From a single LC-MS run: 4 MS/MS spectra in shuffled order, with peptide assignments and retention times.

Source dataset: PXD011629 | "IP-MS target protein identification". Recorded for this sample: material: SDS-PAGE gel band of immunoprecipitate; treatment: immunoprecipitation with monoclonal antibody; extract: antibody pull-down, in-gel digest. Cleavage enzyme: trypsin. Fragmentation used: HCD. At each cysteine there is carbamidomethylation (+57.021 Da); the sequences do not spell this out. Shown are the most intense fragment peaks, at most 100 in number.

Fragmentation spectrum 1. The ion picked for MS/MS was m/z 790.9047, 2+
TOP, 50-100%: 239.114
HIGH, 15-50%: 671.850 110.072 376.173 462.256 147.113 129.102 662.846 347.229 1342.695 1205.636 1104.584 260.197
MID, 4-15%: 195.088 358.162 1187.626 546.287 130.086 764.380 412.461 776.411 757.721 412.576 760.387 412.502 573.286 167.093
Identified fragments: 239.114 is b(2), 671.850 is y(12)^2, 110.072 is immonium H, 376.173 is b(3), 462.256 is y(4), 147.113 is y(1), 129.102 is y(1)-H2O, 662.846 is y(12)-H2O^2, 347.229 is y(3), 1342.695 is y(12), 1205.636 is y(11), 1104.584 is y(10), 260.197 is y(2), 358.162 is b(3)-H2O, 1187.626 is y(11)-H2O, 130.086 is y(1)-NH3, 776.411 is y(7)
Leading candidate: THHTNTLSNIN[+0.9840]SIK
How sure: 95%
Elution time: 24.9 minutes

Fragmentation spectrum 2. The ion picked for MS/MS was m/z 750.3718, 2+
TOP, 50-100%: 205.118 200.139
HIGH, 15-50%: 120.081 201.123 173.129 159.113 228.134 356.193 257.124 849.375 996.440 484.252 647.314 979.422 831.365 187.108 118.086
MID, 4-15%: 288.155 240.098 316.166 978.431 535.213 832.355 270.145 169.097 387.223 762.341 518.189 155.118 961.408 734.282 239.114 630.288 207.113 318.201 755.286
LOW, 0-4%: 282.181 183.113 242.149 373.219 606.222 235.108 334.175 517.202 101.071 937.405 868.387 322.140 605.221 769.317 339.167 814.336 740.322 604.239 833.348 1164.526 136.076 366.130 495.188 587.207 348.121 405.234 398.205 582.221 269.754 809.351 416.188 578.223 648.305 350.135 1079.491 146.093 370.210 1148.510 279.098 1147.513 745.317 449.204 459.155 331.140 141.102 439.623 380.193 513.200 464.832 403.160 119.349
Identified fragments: 205.118 is y(2), 200.139 is a(2), 120.081 is immonium F, 201.123 is SL internal, 173.129 is SL-CO internal, 228.134 is b(2), 356.193 is b(3), 257.124 is QQ internal, 849.375 is b(7), 996.440 is b(8), 484.252 is b(4), 647.314 is b(5), 979.422 is b(8)-NH3, 831.365 is b(7)-H2O, 187.108 is y(2)-H2O, 118.086 is y(1), 288.155 is SLS internal, 316.166 is SFV-H2O internal, 978.431 is b(8)-H2O, 535.213 is QQYN[+0.9840] internal, 270.145 is SLS-H2O internal, 387.223 is y(4)-H2O, 762.341 is b(6), 630.288 is b(5)-NH3, 207.113 is SF-CO internal, 318.201 is y(3), 183.113 is SL-H2O internal, 242.149 is IQ internal, 235.108 is SF internal, 334.175 is SFV internal, 101.071 is immonium Q, 339.167 is b(3)-NH3, 1164.526 is b(10)-H2O, 136.076 is immonium Y, 366.130 is YN[+0.9840]S internal, 348.121 is YN[+0.9840]S-H2O internal, 405.234 is y(4), 350.135 is N[+0.9840]SF internal, 370.210 is IQQ internal, 279.098 is YN[+0.9840] internal, 745.317 is b(6)-NH3, 449.204 is N[+0.9840]SFV internal, 513.200 is YN[+0.9840]SF internal
Leading candidate: NIQQYN[+0.9840]SFVSLSV
How sure: 98%
Elution time: 57.9 minutes

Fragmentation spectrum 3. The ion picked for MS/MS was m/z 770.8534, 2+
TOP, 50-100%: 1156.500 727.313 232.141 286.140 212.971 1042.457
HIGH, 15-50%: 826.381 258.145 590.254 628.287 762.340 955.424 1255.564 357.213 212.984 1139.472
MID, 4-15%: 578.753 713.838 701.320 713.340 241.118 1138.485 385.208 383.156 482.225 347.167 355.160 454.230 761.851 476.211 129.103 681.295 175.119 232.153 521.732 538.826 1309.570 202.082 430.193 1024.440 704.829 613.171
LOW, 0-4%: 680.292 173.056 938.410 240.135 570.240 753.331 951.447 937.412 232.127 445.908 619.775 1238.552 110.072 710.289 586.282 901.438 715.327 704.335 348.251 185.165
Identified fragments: 1156.500 is y(10), 727.313 is y(6), 232.141 is y(2), 286.140 is b(3), 1042.457 is y(9), 826.381 is y(7), 258.145 is a(3), 590.254 is y(5), 628.287 is y(11)^2, 762.340 is precursor-NH3^2, 955.424 is y(8), 1255.564 is y(11), 357.213 is a(4), 1139.472 is y(10)-NH3, 578.753 is y(10)^2, 713.838 is y(13)^2 M+1, 713.340 is y(13)^2, 1138.485 is y(10)-H2O, 385.208 is b(4), 482.225 is b(5)-NH3, 347.167 is y(3), 761.851 is precursor-H2O^2, 476.211 is y(4), 175.119 is y(1), 521.732 is y(9)^2, 1309.570 is b(12), 202.082 is NS internal, 430.193 is VNSE internal, 1024.440 is y(9)-H2O, 704.829 is y(13)-NH3^2, 173.056 is b(2), 570.240 is y(10)-NH3^2, 951.447 is b(9), 937.412 is y(8)-H2O, 619.775 is y(11)-NH3^2, 1238.552 is y(11)-NH3, 110.072 is immonium H, 710.289 is y(6)-NH3, 586.282 is b(6), 715.327 is b(7), 704.335 is y(13)-H2O^2
Leading candidate: N[+0.9840]GLVNSEVHNEDGR
How sure: 99%
Elution time: 25.8 minutes

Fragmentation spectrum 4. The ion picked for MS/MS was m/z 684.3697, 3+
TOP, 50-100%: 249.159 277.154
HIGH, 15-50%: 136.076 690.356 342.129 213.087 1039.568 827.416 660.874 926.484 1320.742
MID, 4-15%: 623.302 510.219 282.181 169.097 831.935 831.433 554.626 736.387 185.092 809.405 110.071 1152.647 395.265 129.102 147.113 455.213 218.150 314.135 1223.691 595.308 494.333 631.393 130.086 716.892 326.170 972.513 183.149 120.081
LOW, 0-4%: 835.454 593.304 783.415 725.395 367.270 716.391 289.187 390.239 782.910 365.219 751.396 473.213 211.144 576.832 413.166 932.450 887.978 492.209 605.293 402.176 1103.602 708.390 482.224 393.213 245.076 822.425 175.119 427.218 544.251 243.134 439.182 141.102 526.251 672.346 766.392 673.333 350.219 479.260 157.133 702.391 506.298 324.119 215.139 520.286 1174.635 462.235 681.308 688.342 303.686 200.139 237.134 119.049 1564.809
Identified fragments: 249.159 is a(2), 277.154 is b(2), 136.076 is immonium Y, 690.356 is y(6), 342.129 is PDE internal, 213.087 is PD internal, 1039.568 is y(9), 827.416 is y(7), 660.874 is y(12)^2, 926.484 is y(8), 1320.742 is y(12), 623.302 is PDEPAI internal, 510.219 is PDEPA internal, 282.181 is PAI internal, 169.097 is PA internal, 831.935 is y(15)^2 M+1, 831.433 is y(15)^2, 554.626 is y(15)^3, 185.092 is PD-CO internal, 110.071 is immonium H, 1152.647 is y(10), 395.265 is PAII internal, 129.102 is y(1)-H2O, 147.113 is y(1), 455.213 is LPDE internal, 218.150 is y(2), 1223.691 is y(11), 494.333 is PAIIV internal, 631.393 is PAIIVH internal, 130.086 is y(1)-NH3, 716.892 is y(13)-H2O^2 M+1, 326.170 is LPD internal, 183.149 is LP-CO internal, 593.304 is y(5), 783.415 is y(14)^2 M+1, 725.395 is y(13)^2, 716.391 is y(13)-H2O^2, 289.187 is y(3), 390.239 is b(3), 782.910 is y(14)^2, 473.213 is PNW[+3.9949]A internal, 211.144 is LP internal, 576.832 is y(10)^2, 413.166 is DEPA internal, 887.978 is y(16)^2, 402.176 is PNW[+3.9949] internal, 245.076 is DE internal, 822.425 is y(15)-H2O^2, 544.251 is PNW[+3.9949]AA internal, 439.182 is PDEP internal, 141.102 is PA-CO internal, 673.333 is y(6)-NH3, 350.219 is IVH internal, 479.260 is y(4), 324.119 is PDE-H2O internal, 520.286 is y(9)^2, 462.235 is y(4)-NH3, 200.139 is y(2)-H2O, 237.134 is VH internal, 1564.809 is y(14)
Leading candidate: YILPDEPAIIVHPNW[+3.9949]AAK
How sure: 90%
Elution time: 52.0 minutes